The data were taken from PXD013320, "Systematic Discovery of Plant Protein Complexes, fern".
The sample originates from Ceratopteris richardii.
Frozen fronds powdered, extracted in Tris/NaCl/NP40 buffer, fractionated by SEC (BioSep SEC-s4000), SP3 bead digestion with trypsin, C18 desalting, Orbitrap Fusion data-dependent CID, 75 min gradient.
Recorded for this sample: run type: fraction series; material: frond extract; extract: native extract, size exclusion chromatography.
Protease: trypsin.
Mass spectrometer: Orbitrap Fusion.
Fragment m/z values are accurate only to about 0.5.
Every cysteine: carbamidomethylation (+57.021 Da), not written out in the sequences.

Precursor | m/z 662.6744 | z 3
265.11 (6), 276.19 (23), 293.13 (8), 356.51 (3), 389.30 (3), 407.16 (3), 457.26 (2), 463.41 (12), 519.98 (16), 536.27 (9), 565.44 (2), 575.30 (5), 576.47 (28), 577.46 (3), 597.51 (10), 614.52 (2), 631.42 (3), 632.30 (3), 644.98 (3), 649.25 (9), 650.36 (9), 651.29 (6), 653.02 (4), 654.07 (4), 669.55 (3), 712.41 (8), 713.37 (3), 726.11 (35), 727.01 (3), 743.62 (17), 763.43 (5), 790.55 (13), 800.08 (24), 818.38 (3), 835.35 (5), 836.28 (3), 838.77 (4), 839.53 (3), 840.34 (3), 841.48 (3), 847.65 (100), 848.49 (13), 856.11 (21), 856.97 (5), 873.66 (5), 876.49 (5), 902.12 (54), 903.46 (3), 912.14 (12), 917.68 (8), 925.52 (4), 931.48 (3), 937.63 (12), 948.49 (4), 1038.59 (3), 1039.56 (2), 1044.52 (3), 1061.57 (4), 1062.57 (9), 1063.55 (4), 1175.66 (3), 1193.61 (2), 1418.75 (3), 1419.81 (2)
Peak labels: y14 2+ 847.65, y12 2+ 726.11, y10 2+ 576.47, y2 276.19, b14 2+ 856.11, y9 2+ 519.98, y13 2+ 790.55, y8 2+ 463.41, y15 2+ 912.14, b5 649.25, b4 536.27, b2 293.13, y6 712.41, a2 265.11, b6 835.35, y5 575.30, y8 925.52, b7 948.49, b8 1061.57, b6-NH3 818.38, b5-NH3 632.30, b6 13C 836.28, b9 1175.66, b8-NH3 1044.52, y11 2+ 669.55, b3 407.16, y9 1038.59, y6 13C 713.37, b7-NH3 931.48
Ranking:
1. YENELWLLNVHAIDTR	99%
Mods: none; Molecular formula: C90H136N24O27; Monoisotopic mass: 1985.0007 Da; Precursor error: +0.3 ppm; Explained intensity: 59%; Cleavages seen: 12 of 15; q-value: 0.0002